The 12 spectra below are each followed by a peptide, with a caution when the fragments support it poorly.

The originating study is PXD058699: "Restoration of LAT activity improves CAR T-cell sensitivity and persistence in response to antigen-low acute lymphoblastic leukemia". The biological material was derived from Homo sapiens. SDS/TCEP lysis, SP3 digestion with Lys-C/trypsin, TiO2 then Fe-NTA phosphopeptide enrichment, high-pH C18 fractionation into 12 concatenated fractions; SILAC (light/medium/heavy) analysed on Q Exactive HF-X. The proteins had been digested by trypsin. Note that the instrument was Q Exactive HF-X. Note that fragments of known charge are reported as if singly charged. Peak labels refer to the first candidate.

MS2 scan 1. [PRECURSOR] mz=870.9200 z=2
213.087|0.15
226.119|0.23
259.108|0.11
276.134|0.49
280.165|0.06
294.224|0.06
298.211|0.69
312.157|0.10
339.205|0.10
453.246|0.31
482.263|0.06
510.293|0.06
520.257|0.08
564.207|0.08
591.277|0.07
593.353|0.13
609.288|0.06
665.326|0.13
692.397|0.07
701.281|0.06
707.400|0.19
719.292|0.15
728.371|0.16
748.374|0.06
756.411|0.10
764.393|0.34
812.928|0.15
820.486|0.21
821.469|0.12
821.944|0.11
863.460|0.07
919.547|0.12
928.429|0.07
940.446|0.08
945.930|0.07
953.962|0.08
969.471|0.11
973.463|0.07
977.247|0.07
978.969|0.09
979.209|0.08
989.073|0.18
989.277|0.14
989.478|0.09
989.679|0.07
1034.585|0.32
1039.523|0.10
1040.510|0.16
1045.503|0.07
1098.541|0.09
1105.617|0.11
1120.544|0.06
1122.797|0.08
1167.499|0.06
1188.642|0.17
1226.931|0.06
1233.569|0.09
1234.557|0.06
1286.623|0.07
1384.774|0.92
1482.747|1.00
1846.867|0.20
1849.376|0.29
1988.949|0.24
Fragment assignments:
| m/z | ion |
|---|---|
| 294.224 | y2 |
| 564.207 | PVT[Phospho]AD internal |
| 593.353 | y5 |
| 609.288 | b6-H3PO4 |
| 707.400 | y6 |
| 820.486 | y7 |
| 821.944 | prec-H3PO4++ |
| 919.547 | y8 |
| 1034.585 | y9 |
| 1105.617 | y10 |
| 1188.642 | y11-H3PO4 |
| 1286.623 | y11 |
| 1384.774 | y13-H3PO4 |
| 1482.747 | y13 |
Proposed peptide: EEPVT[Phospho]ADVINPMALR[Label:13C(6)]
Probability: 0.99
Alternative assignments: n/a
Explained intensity: 35%; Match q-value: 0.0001; Organism: Homo sapiens; Measured neutral mass: 1739.825 Da

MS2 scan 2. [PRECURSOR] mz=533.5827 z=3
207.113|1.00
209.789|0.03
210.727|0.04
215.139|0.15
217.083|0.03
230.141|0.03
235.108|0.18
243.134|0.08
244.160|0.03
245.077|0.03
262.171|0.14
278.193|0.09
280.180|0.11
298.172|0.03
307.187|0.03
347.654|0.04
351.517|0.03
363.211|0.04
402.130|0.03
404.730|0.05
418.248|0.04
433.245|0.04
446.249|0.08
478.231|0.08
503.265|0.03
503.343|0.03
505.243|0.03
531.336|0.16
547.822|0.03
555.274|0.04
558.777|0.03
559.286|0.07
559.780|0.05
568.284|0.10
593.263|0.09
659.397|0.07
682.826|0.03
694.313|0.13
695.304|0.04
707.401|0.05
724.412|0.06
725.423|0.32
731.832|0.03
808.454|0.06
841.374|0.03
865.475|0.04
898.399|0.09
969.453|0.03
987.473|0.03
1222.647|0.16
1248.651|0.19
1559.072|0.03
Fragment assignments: nothing assigned
Proposed peptide: no reliable match
Measured neutral mass: 1597.726 Da

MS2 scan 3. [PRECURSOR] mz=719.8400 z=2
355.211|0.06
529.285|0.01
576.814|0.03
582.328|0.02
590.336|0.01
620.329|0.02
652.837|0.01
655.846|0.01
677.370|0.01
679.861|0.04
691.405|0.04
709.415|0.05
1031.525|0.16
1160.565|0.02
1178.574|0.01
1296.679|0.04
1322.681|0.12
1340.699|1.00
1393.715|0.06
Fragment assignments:
| m/z | ion |
|---|---|
| 677.370 | y5 |
Proposed peptide: IMT[Phospho]K[Label:2H(4)]M[Oxidation]GY[Phospho]ILGK[Label:2H(4)]
Probability: 0.25
Alternative assignments: IM[Oxidation]T[Phospho]K[Label:2H(4)]MGY[Phospho]ILGK[Label:2H(4)] (prob. 0.20); something else (prob. 0.55)
Too few site-determining ions to place the modification firmly.
Measured neutral mass: 1437.665 Da

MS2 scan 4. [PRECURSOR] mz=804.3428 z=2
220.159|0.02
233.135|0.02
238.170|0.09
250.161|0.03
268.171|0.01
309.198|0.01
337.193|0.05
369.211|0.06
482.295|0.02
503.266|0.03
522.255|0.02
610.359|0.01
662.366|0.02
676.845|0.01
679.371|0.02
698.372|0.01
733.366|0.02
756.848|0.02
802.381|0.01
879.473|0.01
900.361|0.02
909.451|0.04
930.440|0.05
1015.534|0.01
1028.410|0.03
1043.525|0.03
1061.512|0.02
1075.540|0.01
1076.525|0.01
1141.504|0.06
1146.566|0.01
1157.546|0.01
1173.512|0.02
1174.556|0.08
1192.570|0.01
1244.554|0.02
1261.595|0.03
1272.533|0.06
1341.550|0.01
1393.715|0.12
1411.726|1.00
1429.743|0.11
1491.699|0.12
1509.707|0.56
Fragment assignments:
| m/z | ion |
|---|---|
| 220.159 | y2-H2O |
| 233.135 | b2-NH3 |
| 238.170 | y2 |
| 250.161 | b2 |
| 309.198 | a3 |
| 337.193 | b3 |
| 369.211 | y3 |
| 482.295 | y4 |
| 503.266 | b5-H3PO4 |
| 610.359 | y5 |
| 679.371 | y6-H3PO4 |
| 733.366 | b7-H3PO4 |
| 900.361 | b8-H3PO4 |
| 1028.410 | b9-H3PO4 |
| 1141.504 | b10-H3PO4 |
| 1173.512 | y10-H3PO4 |
| 1272.533 | b11-H3PO4 |
Proposed peptide: SR[Label:13C(6)]SPS[Phospho]TES[Phospho]QLMSK[Label:2H(4)]
Probability: 0.80
Alternative assignments: SR[Label:13C(6)]S[Phospho]PSTES[Phospho]QLMSK[Label:2H(4)] (prob. 0.10); SR[Label:13C(6)]SPST[Phospho]ES[Phospho]QLMSK[Label:2H(4)] (prob. 0.10)
Too few site-determining ions to place the modification firmly.
Organism: Homo sapiens; Measured neutral mass: 1606.671 Da

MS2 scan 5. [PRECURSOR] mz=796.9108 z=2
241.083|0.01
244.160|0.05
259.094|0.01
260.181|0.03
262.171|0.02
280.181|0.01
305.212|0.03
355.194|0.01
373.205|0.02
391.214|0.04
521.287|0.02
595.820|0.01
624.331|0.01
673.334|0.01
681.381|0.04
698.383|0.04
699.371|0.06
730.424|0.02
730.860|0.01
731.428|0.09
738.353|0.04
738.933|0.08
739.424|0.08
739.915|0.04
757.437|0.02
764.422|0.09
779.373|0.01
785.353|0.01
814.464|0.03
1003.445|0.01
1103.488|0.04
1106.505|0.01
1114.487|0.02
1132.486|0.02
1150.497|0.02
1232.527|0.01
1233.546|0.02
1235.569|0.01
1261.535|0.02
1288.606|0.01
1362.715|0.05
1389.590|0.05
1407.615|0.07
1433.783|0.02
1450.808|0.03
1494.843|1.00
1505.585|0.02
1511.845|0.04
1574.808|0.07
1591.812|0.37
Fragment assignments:
| m/z | ion |
|---|---|
| 260.181 | b2 |
| 305.212 | y3 |
| 521.287 | y5 |
| 595.820 | b11-H3PO4++ |
| 624.331 | b12-H3PO4++ |
| 681.381 | b6 |
| 731.428 | y7 |
| 764.422 | b7-H3PO4 |
| 814.464 | y8-H3PO4 |
| 1288.606 | b11 |
Proposed peptide: R[Label:13C(6)]PSGR[Label:13C(6)]DT[Phospho]PISEGPK[Label:2H(4)]
Probability: 0.90
Alternative assignments: n/a
Explained intensity: 12%; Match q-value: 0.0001; Organism: Homo sapiens; Measured neutral mass: 1591.807 Da

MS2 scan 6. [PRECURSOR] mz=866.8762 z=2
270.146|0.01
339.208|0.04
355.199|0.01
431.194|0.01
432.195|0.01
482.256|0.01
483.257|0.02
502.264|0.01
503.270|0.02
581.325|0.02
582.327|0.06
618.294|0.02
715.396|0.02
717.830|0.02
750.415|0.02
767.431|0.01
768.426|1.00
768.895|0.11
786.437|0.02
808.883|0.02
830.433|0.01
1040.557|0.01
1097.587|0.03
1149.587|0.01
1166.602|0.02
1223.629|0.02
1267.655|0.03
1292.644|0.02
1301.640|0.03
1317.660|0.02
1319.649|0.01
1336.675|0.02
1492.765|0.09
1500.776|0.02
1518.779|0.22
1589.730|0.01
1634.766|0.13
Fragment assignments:
| m/z | ion |
|---|---|
| 270.146 | b3-H3PO4 |
| 339.208 | y3 |
| 715.396 | y6 |
| 717.830 | y13-H3PO4++ |
| 830.433 | y7 |
| 1040.557 | y9 |
| 1097.587 | y10 |
| 1166.602 | y11-H3PO4 |
| 1267.655 | y12-H3PO4 |
Proposed peptide: SIS[Phospho]TS[Phospho]GPLDK[Label:2H(4)]EDTGR[Label:13C(6)]
Probability: 0.55
Alternative assignments: SIS[Phospho]T[Phospho]SGPLDK[Label:2H(4)]EDTGR[Label:13C(6)] (prob. 0.20); S[Phospho]ISTS[Phospho]GPLDK[Label:2H(4)]EDTGR[Label:13C(6)] (prob. 0.05); something else (prob. 0.20)
Too few site-determining ions to place the modification firmly.
Organism: Homo sapiens; Measured neutral mass: 1731.738 Da

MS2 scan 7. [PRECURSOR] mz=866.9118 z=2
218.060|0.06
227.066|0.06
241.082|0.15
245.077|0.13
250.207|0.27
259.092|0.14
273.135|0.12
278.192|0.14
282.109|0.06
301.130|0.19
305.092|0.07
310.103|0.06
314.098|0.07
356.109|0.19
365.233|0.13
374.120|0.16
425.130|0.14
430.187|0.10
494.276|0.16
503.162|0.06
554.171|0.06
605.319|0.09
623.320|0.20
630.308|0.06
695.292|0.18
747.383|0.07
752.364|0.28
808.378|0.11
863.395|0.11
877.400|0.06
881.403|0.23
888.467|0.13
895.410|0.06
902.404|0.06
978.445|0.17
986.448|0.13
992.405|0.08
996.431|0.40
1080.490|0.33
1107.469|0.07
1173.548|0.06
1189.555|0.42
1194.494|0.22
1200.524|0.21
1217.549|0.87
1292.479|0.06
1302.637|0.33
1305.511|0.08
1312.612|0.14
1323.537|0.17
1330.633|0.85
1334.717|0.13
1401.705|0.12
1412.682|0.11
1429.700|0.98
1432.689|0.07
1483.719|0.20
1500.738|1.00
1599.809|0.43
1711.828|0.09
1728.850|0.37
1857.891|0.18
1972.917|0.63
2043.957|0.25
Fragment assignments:
| m/z | ion |
|---|---|
| 273.135 | a2 |
| 278.192 | y2 |
| 301.130 | b2 |
| 430.187 | b3-H2O |
| 630.308 | b5-H2O |
| 747.383 | b6 |
| 888.467 | y9-H3PO4 |
| 986.448 | y9 |
| 1334.717 | y13-H3PO4 |
| 1432.689 | y13 |
Proposed peptide: HYFSIVPGNVSSS[Phospho]PR[Label:13C(6)]
Probability: 0.50
Alternative assignments: HYFSIVPGNVS[Phospho]SSPR[Label:13C(6)] (prob. 0.10); HYFSIVPGNVSS[Phospho]SPR[Label:13C(6)] (prob. 0.10); something else (prob. 0.30)
Too few site-determining ions to place the modification firmly.
Measured neutral mass: 1731.809 Da

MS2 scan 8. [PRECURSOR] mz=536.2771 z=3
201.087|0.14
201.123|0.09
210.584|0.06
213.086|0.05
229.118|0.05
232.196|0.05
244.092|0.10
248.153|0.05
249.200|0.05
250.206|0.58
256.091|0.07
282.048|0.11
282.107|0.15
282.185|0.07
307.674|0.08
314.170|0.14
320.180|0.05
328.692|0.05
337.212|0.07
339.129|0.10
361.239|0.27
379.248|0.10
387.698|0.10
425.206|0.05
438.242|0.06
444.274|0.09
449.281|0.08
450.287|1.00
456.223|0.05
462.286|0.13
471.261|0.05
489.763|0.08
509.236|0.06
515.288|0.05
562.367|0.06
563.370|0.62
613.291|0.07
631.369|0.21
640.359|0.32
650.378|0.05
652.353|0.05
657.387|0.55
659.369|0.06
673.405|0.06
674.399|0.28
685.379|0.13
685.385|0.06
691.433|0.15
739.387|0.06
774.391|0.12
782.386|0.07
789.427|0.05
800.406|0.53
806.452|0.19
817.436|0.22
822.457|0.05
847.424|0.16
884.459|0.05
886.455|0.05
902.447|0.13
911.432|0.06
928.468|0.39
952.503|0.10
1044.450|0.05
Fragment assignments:
| m/z | ion |
|---|---|
| 201.087 | AE internal |
| 201.123 | DI-CO internal |
| 229.118 | DI internal |
| 232.196 | y2-H2O |
| 244.092 | DQ internal |
| 248.153 | b2 |
| 250.206 | y2 |
| 282.185 | y5++ |
| 314.170 | IAE internal |
| 337.212 | y6-H2O++ |
| 361.239 | b3 |
| 379.248 | y3 |
| 444.274 | b4-H2O |
| 450.287 | y4 |
| 462.286 | b4 |
| 563.370 | y5 |
| 674.399 | y6-NH3 |
| 691.433 | y6 |
| 789.427 | y7-NH3 |
| 806.452 | y7 |
| 1044.450 | b9 |
Proposed peptide: K[Label:2H(4)]DITTS[Phospho]ADQIAEVK[Label:2H(4)]
Probability: 0.50
Alternative assignments: K[Label:2H(4)]DITT[Phospho]SADQIAEVK[Label:2H(4)] (prob. 0.45)
Too few site-determining ions to place the modification firmly.
Organism: Homo sapiens; Measured neutral mass: 1605.809 Da

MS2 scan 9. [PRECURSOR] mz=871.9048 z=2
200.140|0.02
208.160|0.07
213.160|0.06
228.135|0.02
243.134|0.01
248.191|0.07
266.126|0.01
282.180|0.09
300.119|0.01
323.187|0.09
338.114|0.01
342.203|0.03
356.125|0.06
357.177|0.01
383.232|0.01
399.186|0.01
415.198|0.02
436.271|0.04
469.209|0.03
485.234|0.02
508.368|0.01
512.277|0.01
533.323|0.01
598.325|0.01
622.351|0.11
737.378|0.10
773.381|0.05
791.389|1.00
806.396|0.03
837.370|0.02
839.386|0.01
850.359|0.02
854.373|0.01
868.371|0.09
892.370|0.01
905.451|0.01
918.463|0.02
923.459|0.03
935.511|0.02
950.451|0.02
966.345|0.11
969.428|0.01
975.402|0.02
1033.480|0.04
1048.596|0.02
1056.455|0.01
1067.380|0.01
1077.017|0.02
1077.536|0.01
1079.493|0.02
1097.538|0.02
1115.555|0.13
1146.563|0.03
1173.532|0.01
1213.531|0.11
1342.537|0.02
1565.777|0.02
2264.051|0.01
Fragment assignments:
| m/z | ion |
|---|---|
| 213.160 | b2 |
| 248.191 | y2 |
| 342.203 | b3 |
| 512.277 | b5-H2O |
| 533.323 | y5 |
| 773.381 | y15-H3PO4++ |
| 1115.555 | y11-H3PO4 |
| 1213.531 | y11 |
Proposed peptide: VLESTPAES[Phospho]SEGLDPK[Label:2H(4)]
Probability: 0.50
Alternative assignments: VLESTPAESS[Phospho]EGLDPK[Label:2H(4)] (prob. 0.40); something else (prob. 0.10)
Too few site-determining ions to place the modification firmly.
Organism: Homo sapiens; Measured neutral mass: 1741.795 Da

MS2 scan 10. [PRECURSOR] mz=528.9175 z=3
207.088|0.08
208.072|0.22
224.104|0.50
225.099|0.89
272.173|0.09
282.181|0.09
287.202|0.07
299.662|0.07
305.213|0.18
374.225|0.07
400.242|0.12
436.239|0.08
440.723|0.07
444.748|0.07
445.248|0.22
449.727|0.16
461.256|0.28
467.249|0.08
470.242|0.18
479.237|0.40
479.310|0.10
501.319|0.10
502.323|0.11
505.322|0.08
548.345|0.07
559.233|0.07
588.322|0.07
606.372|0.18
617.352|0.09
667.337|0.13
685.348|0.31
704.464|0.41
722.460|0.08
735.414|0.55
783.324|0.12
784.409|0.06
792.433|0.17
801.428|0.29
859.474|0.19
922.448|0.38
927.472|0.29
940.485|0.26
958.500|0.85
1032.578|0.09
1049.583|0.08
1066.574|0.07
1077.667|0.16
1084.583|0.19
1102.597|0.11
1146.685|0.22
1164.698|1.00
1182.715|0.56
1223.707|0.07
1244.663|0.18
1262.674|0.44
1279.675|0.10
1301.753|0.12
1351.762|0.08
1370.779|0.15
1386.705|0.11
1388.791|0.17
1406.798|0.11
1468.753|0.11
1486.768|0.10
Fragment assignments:
| m/z | ion |
|---|---|
| 207.088 | b2-H2O |
| 225.099 | b2 |
| 287.202 | y3-H2O |
| 305.213 | y3 |
| 548.345 | y11-H3PO4++ |
| 588.322 | y11-H2O++ |
| 685.348 | b7-H3PO4 |
| 783.324 | b7 |
| 784.409 | y7-H2O |
| 1262.674 | y12-H3PO4 |
Proposed peptide: SHS[Phospho]AGR[Label:13C(6)]TPGR[Label:13C(6)]T[Phospho]PGK[Label:2H(4)]
Probability: 0.70
Alternative assignments: SHSAGR[Label:13C(6)]T[Phospho]PGR[Label:13C(6)]T[Phospho]PGK[Label:2H(4)] (prob. 0.10); something else (prob. 0.20)
Too few site-determining ions to place the modification firmly.
Measured neutral mass: 1583.731 Da

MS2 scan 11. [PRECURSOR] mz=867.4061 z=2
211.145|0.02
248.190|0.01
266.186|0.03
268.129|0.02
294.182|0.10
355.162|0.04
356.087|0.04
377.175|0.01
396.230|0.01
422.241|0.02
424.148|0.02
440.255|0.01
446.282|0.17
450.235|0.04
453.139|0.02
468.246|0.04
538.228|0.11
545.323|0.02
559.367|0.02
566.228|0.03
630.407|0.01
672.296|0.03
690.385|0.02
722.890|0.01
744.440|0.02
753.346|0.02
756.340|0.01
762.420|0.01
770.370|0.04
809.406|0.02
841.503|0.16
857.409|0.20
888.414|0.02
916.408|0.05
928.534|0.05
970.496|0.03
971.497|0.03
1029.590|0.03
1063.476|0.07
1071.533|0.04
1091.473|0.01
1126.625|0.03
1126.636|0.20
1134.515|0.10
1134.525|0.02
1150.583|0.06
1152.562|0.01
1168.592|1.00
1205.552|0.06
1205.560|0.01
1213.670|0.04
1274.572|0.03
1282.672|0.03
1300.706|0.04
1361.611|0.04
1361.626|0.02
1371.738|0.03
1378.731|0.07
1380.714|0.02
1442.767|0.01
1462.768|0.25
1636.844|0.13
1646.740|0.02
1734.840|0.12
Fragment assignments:
| m/z | ion |
|---|---|
| 211.145 | PL internal |
| 355.162 | b4-H3PO4 |
| 356.087 | b3 |
| 396.230 | y3 |
| 453.139 | b4 |
| 468.246 | b5-H3PO4 |
| 538.228 | a5 |
| 566.228 | b5 |
| 753.346 | y7-NH3 |
| 770.370 | y7 |
| 857.409 | y8 |
| 970.496 | y9 |
| 971.497 | y9 13C |
| 1071.533 | y10 |
| 1150.583 | y11-H2O |
| 1168.592 | y11 |
| 1378.731 | y13 |
| 1462.768 | y14-NH3 |
Proposed peptide: S[Phospho]STPLPTISSSAENTR[Label:13C(6)]
Probability: 0.40
Alternative assignments: SST[Phospho]PLPTISSSAENTR[Label:13C(6)] (prob. 0.35); SS[Phospho]TPLPTISSSAENTR[Label:13C(6)] (prob. 0.20)
Too few site-determining ions to place the modification firmly.
Organism: Homo sapiens; Measured neutral mass: 1732.798 Da

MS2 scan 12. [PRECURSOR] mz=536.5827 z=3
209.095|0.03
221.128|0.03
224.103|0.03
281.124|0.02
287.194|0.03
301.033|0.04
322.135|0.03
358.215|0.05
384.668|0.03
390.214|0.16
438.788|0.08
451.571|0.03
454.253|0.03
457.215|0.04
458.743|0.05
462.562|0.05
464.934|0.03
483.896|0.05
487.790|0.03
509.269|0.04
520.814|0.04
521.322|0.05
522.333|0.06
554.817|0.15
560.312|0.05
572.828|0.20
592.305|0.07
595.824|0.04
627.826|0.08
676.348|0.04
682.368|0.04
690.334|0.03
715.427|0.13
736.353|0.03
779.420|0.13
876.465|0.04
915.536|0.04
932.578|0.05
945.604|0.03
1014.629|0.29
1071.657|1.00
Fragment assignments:
| m/z | ion |
|---|---|
| 358.215 | y7-CH4SO++ |
| 390.214 | y7++ |
| 458.743 | y8++ |
| 483.896 | y13+++ |
| 509.269 | y9++ |
| 592.305 | y11-H3PO4++ |
| 627.826 | y12-H3PO4++ |
| 676.348 | y13-H3PO4++ |
| 682.368 | y6 |
| 779.420 | y7 |
Proposed peptide: SAPAS[Phospho]PTHPGLM[Oxidation]SPR[Label:13C(6)]
Probability: 0.65
Alternative assignments: something else (prob. 0.35)
Measured neutral mass: 1606.726 Da